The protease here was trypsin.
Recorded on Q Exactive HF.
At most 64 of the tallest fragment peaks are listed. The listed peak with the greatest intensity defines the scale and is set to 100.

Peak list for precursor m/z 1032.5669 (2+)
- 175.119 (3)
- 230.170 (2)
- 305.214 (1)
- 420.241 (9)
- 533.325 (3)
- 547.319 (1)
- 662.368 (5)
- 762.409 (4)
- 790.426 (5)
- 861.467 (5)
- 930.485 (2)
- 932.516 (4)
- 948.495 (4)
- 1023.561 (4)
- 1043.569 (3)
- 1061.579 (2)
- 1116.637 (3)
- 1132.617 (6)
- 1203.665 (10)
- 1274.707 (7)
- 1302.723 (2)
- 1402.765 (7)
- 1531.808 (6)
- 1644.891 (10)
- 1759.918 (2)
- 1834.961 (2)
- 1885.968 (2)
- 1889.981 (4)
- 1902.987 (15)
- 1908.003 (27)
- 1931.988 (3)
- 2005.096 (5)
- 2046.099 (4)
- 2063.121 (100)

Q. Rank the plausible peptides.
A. (+304.21)-DIEQASLAAVSQSLATR
Confidence in the match: near certain, 99%
Other contenders: none in contention

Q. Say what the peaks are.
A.
* 1644.891 = y16+
* 1203.665 = b9+
* 420.241 = b1+
* 1402.765 = y14+
* 1274.707 = y13+
* 1531.808 = y15+
* 1132.617 = b8+
* 861.467 = b5+
* 662.368 = b3+
* 790.426 = b4+
* 1023.561 = precursor-H2O++
* 762.409 = y7+
* 932.516 = y9+
* 948.495 = b6+
* 533.325 = b2+
* 1116.637 = y11+
* 1043.569 = b7-H2O+
* 175.119 = y1+
* 1302.723 = b10+
* 1061.579 = b7+
* 930.485 = b6-H2O+
* 305.214 = tag ion
* 547.319 = y5+

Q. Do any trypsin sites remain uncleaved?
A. No site was missed.

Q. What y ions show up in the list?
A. y1, y5, y7, y9, y11, y13, y14, y15 and y16.

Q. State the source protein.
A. Talin 2 (Tln2, D3ZA84), residues 1678 to 1694; it is shared, with other genes numbering 1.